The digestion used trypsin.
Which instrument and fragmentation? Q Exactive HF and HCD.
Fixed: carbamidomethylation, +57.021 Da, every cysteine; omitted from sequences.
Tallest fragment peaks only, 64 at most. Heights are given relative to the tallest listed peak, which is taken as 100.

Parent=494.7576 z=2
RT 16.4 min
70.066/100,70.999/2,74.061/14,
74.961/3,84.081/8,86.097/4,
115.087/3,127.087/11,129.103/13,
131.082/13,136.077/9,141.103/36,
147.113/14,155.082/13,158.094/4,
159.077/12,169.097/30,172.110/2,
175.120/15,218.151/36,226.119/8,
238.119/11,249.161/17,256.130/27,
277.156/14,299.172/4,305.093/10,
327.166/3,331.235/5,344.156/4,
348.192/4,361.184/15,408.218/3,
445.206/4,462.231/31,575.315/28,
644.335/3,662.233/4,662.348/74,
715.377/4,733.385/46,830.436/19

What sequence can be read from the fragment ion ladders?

Precursor neutral mass is 987.501 Da (m/z 494.7576, charge state 2+).

The y ladder begins at 19.018 (water plus a proton) and is read from the C-terminus:
y1 175.120: +156.102 = R
y 361.184: +186.064 = a gap that fits W, or A + D, or E + G (order open)
y 462.231: +101.047 = T
y 575.315: +113.084 = L/I
y 662.348: +87.033 = S
y 733.385: +71.037 = A
y 830.436: +97.051 = P
The gap from the last y ion to the whole peptide (MH+) is 158.07, which corresponds to a gap that fits A + S, or G + T (order open)

b ladder as read from the N-terminus, with a proton (1.007) as the base:
b2 159.077: +158.070 = a gap that fits A + S, or G + T (order open)
b3 256.130: +97.053 = P
b4 327.166: +71.036 = A

Together the steps give <gap 158.070>PASLT<gap 186.064>R, with each open stretch written as its mass. L is written for L/I.

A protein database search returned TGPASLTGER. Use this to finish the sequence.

Gap 158.070 -> TG (158.069)
Gap 186.064 -> GE (186.064)
The whole peptide comes to 987.499 Da, against 987.501 measured.

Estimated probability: 99%
Fragment assignments: y1 (175.12), y3 (361.18), y4 (462.23), y5 (575.32), y6 (662.35), y7 (733.39), y8 (830.44), b2 (159.08), b3 (256.13), b4 (327.17), y1-NH3 (158.09), y3-NH3 (344.16), y4-NH3 (445.21), y6-H2O (644.34), y7-H2O (715.38), b3-H2O (238.12), a1 (74.06), a2 (131.08), a4 (299.17), int. GP-CO (127.09), int. PA-CO (141.10), int. GP (155.08), int. PA (169.10), int. GPA (226.12), imm P (70.07), imm L/I (86.10)